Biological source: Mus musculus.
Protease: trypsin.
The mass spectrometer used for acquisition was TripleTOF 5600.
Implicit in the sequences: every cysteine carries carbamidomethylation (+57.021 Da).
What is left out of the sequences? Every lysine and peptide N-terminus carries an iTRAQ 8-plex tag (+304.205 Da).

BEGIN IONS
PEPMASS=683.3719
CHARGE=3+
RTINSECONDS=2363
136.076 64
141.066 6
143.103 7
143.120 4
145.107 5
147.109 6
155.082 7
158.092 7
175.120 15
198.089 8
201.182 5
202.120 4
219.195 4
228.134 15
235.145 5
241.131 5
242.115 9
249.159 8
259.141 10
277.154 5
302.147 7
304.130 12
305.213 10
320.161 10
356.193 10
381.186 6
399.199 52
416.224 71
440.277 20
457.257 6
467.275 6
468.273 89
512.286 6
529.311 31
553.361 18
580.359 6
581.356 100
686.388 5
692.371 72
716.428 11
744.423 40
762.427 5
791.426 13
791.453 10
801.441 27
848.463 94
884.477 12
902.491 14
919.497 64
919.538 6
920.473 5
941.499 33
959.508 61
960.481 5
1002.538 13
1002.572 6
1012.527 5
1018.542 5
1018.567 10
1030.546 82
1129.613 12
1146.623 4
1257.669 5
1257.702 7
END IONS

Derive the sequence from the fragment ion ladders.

The precursor m/z of 683.3719 at charge 3+ translates to a neutral mass of 2047.094 Da.

y series, read from the C-terminus, starting from water plus a proton (19.018):
y1 175.120: +156.102 = R
y 416.224: +241.104 = a gap of unknown composition
y 529.311: +113.087 = L/I
y 692.371: +163.060 = Y
y 848.463: +156.092 = a gap consistent with R, or G + V
y 919.497: +71.034 = A
y 1018.567: +99.070 = V
y 1146.623: +128.056 = a gap consistent with Q, or A + G
From the end of the y ladder to the whole peptide (MH+): 901.48 = a gap of unknown composition

b ladder as read from the N-terminus, with a proton (1.007) as the base:
b1 468.273: +467.266 = Y with the terminal +304.21
b2 581.356: +113.083 = L/I
b3 744.423: +163.067 = Y
b4 801.441: +57.018 = G
b5 902.491: +101.050 = T
b6 959.508: +57.017 = G
b7 1030.546: +71.038 = A
b8 1129.613: +99.067 = V
b 1257.669: +128.056 = a gap consistent with Q, or A + G

The complement of y 848.463 lies 57.02 from b 1257.669: G
The complement of y 692.371 lies 99.07 from b 1257.669: V

That gives YLYGTGAVAGVYL{241.104}R; these steps do not settle the rest. Leu and Ile weigh the same, so both are written L.

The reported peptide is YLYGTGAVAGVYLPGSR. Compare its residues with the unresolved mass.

241.104 = PGS (calculated 241.106)
Peptide mass: 2047.105 Da (calculated).

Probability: 99%
Matched peaks: [(175.120, "y1"), (416.224, "y4"), (529.311, "y5"), (692.371, "y6"), (848.463, "y8"), (919.497, "y9"), (1018.567, "y10"), (1146.623, "y12"), (468.273, "b1"), (581.356, "b2"), (744.423, "b3"), (801.441, "b4"), (902.491, "b5"), (959.508, "b6"), (1030.546, "b7"), (1129.613, "b8"), (1257.669, "b10"), (158.092, "y1-NH3"), (302.147, "y3-NH3"), (399.199, "y4-NH3"), (512.286, "y5-NH3"), (884.477, "b5-H2O"), (941.499, "b6-H2O"), (1012.527, "b7-H2O"), (440.277, "a1"), (553.361, "a2"), (716.428, "a3"), (155.082, "PG internal"), (228.134, "GAV internal"), (242.115, "PGS internal"), (249.159, "LY-CO internal"), (277.154, "LY internal"), (320.161, "GVY internal"), (136.076, "immonium Y"), (305.213, "tag ion")]